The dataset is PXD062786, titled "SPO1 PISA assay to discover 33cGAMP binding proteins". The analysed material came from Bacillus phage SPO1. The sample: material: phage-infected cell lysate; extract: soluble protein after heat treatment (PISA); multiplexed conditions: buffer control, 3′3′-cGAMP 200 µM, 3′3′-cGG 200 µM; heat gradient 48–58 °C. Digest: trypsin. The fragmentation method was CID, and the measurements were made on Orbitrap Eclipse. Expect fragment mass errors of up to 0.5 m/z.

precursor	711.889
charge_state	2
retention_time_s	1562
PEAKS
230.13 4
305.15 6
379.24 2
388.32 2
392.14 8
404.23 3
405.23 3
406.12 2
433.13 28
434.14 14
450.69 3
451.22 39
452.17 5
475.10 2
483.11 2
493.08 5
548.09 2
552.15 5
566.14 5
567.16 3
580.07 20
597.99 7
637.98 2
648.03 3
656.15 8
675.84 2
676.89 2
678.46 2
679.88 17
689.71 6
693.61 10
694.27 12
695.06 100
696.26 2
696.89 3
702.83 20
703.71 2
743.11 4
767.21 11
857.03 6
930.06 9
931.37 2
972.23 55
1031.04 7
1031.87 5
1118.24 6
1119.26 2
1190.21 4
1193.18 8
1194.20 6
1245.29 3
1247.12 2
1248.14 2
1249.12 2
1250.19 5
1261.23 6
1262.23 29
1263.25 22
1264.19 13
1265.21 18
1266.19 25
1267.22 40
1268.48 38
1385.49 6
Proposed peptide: [TMTpro]-STYSNDK[TMTpro]
Reliability: very high
Other candidates: none
Modifications: a TMTpro tag on the N-terminus and a TMTpro tag on K7
Monoisotopic mass: 1421.7648 Da
Share of listed intensity explained: 29%
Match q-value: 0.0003
Precursor neutral mass: 1421.763 Da
Annotated peaks: 451.22 -> y(1), 566.14 -> y(2), 767.21 -> y(4), 930.06 -> y(5), 392.14 -> b(1), 493.08 -> b(2), 656.15 -> b(3), 743.11 -> b(4), 972.23 -> b(6), 433.13 -> y(1)-18, 548.09 -> y(2)-18, 475.10 -> b(2)-18, 702.83 -> precursor-18^2, 452.17 -> y(1) isotope